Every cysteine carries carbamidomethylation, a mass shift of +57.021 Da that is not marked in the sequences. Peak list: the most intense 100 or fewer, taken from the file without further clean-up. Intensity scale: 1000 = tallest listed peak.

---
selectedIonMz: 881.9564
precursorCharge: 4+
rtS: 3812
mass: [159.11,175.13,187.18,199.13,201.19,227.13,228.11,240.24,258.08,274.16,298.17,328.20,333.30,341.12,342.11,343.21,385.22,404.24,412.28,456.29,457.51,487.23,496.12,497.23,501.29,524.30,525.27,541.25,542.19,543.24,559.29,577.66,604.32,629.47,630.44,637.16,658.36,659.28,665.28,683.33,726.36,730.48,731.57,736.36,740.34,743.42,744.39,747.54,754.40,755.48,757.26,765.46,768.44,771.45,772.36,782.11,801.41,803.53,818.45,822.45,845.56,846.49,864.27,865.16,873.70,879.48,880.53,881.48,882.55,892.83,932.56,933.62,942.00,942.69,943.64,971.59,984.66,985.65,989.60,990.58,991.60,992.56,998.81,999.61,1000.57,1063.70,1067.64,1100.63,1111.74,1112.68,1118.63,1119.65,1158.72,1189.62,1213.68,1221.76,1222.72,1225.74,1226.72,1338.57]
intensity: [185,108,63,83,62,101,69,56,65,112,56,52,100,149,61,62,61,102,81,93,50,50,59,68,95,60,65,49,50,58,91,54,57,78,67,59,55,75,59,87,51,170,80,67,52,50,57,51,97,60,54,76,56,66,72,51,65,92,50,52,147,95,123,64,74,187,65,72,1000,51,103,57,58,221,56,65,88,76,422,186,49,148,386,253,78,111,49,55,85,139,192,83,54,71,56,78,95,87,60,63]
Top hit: VSEKDVLSAWCGIRPLALPENAEGSDTQNIVR
Probability: 99%
Mods: only the fixed ones
Elemental formula: C151H246N44O51S
Theoretical neutral mass: 3523.7729 Da
Mass error: +6.7 ppm
Backbone bonds with an ion: 17 of 31
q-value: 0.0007
Taxon: Trypanosoma brucei
Measured neutral mass: 3523.796 Da
Stretches of unproven order: V1-S2, E3-D5, S8-A17, P19-E20, N29-I30
Assignments: 159.11 [immonium W], 175.13 [y1], 187.18 [b2], 274.16 [y2], 298.17 [b3-H2O], 501.29 [y4], 559.29 [b5], 629.47 [y5], 658.36 [b6], 730.48 [y6], 731.57 [y6 M+1], 765.46 [y14++], 771.45 [b7], 845.56 [y7], 846.49 [y7 M+1], 932.56 [y8], 933.62 [y8 M+1], 942.00 [b17++], 971.59 [y9-H2O], 989.60 [y9], 990.58 [y9 M+1], 998.81 [b18++], 1100.63 [y10-H2O], 1111.74 [b20++], 1118.63 [y10], 1119.65 [y10 M+1], 1189.62 [y11]

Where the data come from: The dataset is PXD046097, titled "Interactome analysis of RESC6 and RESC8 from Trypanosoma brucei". Organism(s): Trypanosoma brucei. Recorded for this sample: strain: procyclic form 29-13; material: mitochondrial extract; extract: streptavidin pulldown of biotinylated proteins; genotype: parental (no TurboID). Digestion enzyme: trypsin. The mass spectrometer used was Orbitrap Fusion Lumos, with HCD as the fragmentation method. Fragment tolerance: 0.5 m/z.